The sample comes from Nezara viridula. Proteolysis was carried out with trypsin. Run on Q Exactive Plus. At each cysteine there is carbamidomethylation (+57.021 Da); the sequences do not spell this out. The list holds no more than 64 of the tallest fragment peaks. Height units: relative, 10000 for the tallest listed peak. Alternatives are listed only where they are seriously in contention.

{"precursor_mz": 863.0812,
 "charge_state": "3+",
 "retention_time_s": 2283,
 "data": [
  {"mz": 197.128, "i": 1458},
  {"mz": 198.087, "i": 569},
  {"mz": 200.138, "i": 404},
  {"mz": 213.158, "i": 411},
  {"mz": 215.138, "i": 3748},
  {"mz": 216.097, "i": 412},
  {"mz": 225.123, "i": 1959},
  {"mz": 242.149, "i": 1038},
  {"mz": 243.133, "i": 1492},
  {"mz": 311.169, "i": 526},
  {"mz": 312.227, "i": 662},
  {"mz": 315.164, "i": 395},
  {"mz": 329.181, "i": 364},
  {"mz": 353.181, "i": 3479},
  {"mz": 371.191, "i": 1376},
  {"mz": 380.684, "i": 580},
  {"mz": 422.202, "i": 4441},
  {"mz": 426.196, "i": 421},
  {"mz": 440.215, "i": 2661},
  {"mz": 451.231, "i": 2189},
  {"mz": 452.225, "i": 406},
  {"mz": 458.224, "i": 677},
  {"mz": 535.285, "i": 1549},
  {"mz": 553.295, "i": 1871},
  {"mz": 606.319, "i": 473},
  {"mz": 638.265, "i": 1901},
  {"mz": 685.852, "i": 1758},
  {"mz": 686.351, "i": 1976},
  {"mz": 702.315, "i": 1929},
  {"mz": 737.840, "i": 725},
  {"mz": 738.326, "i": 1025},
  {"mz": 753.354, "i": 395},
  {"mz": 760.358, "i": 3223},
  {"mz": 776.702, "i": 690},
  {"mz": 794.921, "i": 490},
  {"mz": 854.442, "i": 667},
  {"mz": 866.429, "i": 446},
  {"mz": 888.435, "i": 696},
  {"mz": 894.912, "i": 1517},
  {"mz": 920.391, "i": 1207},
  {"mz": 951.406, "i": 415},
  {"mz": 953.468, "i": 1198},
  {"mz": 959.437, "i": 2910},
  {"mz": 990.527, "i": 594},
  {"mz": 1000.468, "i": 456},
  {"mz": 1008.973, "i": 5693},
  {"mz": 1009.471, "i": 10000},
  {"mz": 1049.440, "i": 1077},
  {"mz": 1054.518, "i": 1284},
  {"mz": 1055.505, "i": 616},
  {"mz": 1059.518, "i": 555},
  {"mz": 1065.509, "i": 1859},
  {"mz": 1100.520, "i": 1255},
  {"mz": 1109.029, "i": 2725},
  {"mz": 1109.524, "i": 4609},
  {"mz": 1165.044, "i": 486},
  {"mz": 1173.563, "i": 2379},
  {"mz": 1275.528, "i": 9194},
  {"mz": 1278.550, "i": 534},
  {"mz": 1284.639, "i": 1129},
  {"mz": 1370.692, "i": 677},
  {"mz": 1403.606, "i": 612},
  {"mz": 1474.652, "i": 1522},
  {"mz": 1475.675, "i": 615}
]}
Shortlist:
1. ELQSIVENSIAKPEECPPDFER	99%
PTMs: only the fixed ones | Chemical formula: C111H175N29O40S | Calculated mass: 2586.2272 Da | Matched intensity: 73% | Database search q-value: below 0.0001 | Protein match: Nuclear pore complex protein Nup205 (NEZAVI_LOCUS5634, A0A9P0EHB6) | Protein positions: 10-31 | Taxon: Nezara viridula | Neutral mass: 2586.222 Da | Residues whose order the peaks leave open: E1-L2, N8-I10, P13-E14, P17-D19, F20-R22
Ions assigned:
198.087 → int(QS-H2O)
200.138 → int(AK)
213.158 → int(IV)
215.138 → a2
216.097 → int(QS)
225.123 → b2-H2O
242.149 → int(LQ)
243.133 → b2
311.169 → int(LQS-H2O)
315.164 → int(NSI)
329.181 → int(LQS)
353.181 → b3-H2O
371.191 → b3
380.684 → y6^2
440.215 → b4-H2O
451.231 → y3
458.224 → b4
553.295 → b5-H2O
638.265 → y10^2
702.315 → y11^2
737.840 → y12^2
760.358 → y6
894.912 → y15^2
920.391 → y7
959.437 → y16^2
1000.468 → y17-NH3^2
1008.973 → y17^2
1009.471 → y17^2 iso1
1049.440 → y8
1065.509 → y18^2
1100.520 → y19-NH3^2
1109.029 → y19^2
1109.524 → y19^2 iso1
1275.528 → y10
1403.606 → y11
1474.652 → y12